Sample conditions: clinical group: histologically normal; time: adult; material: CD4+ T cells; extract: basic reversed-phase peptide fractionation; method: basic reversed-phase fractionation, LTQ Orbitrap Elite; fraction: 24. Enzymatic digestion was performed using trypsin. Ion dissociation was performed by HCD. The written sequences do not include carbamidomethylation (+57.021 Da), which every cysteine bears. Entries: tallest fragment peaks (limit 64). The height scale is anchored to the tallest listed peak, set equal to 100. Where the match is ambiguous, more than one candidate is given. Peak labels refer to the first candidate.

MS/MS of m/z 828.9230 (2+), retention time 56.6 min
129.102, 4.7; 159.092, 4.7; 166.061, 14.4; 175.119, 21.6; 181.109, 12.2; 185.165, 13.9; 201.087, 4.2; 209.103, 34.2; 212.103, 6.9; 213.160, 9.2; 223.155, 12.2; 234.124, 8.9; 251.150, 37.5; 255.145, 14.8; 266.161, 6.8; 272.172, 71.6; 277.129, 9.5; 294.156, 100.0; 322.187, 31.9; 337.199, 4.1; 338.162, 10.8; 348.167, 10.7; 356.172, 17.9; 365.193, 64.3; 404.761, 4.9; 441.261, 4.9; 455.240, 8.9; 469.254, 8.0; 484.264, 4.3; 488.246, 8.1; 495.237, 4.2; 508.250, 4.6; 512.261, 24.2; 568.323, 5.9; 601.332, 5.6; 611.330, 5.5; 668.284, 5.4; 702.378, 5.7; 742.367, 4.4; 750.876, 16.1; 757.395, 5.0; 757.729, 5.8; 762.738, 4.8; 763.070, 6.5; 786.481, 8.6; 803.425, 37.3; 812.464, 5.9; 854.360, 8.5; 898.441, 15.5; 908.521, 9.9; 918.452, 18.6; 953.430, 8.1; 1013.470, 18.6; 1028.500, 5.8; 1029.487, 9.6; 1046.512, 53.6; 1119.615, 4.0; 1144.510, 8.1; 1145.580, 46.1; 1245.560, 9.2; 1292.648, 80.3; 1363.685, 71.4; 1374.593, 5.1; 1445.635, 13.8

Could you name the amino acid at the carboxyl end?
R, that is, arginine.

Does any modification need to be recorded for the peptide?
Yes. Mods: carbamylation on the N-terminus.

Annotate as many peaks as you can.
mz,ion
175.119,y1
272.172,y2
488.246,y4
601.332,y5
702.378,y6
803.425,y7
918.452,y8
1046.512,y9
1145.580,y10
1292.648,y11
1363.685,y12
750.876,y13 2+
294.156,b2
365.193,b3
512.261,b4
611.330,b5
255.145,y2-NH3
1028.500,y9-H2O
1029.487,y9-NH3
742.367,y13-NH3 2+
129.102,a1
266.161,a2
337.199,a3
484.264,a4
181.109,internal HA-CO
209.103,internal HA
356.172,internal HAF
455.240,internal HAFV

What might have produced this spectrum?
(+43.01)-IHAFVQDTTLSEPR
Estimated probability: 0.99
Close rivals: none close

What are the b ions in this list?
b2, b3, b4 and b5.

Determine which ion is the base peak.
Ion: b2. m/z: 294.156. Corresponds to the first 2 residues (IH), charge 1+.

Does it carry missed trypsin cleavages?
Missed cleavages: none.

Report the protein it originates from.
Cap-specific mRNA (nucleoside-2'-O-)-methyltransferase 1 (CMTR1, Q8N1G2), residues 514 to 527.